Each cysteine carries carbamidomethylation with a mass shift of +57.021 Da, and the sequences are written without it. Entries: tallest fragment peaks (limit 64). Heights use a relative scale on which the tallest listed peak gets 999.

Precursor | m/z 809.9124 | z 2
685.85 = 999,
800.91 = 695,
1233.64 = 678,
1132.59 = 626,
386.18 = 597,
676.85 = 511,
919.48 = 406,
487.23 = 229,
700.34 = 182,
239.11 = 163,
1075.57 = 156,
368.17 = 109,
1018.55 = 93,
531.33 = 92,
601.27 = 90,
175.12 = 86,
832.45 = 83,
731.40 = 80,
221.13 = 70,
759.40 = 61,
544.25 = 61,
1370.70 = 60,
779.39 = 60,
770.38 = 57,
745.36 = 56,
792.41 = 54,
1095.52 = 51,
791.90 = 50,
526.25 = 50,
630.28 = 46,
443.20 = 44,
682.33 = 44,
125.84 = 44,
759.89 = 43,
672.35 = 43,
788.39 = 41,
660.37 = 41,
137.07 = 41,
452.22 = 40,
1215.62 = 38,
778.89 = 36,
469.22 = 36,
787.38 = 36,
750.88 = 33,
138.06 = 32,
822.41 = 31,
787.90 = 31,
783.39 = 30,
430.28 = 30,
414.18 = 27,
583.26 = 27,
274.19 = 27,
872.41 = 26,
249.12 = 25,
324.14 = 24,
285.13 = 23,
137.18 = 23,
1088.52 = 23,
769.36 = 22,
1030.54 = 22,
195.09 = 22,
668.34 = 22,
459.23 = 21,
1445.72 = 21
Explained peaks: {"685.85": "y14++", "800.91": "precursor-H2O++", "1233.64": "y13+", "1132.59": "y12+", "386.18": "b3+", "676.85": "y14-H2O++", "919.48": "y9+", "487.23": "b4+", "700.34": "b7+", "239.11": "internal HT", "1075.57": "y11+", "368.17": "b3-H2O+", "1018.55": "y10+", "531.33": "y5+", "601.27": "b6+", "175.12": "y1+", "832.45": "y8+", "731.40": "y7+", "221.13": "a2+", "759.40": "y15++", "544.25": "b5+", "1370.70": "y14+", "526.25": "b5-H2O+", "443.20": "internal FHTG", "682.33": "b7-H2O+", "672.35": "a7+", "660.37": "y6+", "1215.62": "y13-H2O+", "469.22": "b4-H2O+", "787.38": "b8+", "430.28": "y4+", "583.26": "b6-H2O+", "274.19": "y2+", "249.12": "b2+", "285.13": "internal FH", "769.36": "b8-H2O+", "459.23": "a4+"}
Ranking:
1. TFHTGGVSTAETGVVR (prob. 0.99)
Mods: none
Calculated monoisotopic mass: 1617.8111 Da
Mass error: -0.5 ppm
Intensity explained: 87%
Measured neutral mass: 1617.810 Da
Stretches of unproven order: G13-V14

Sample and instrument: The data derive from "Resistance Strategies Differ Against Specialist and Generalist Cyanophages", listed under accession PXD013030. Sample details: organism: Synechococcus; treatment: uninfected. Proteolytic enzyme: trypsin. These are HCD spectra acquired on Q Exactive.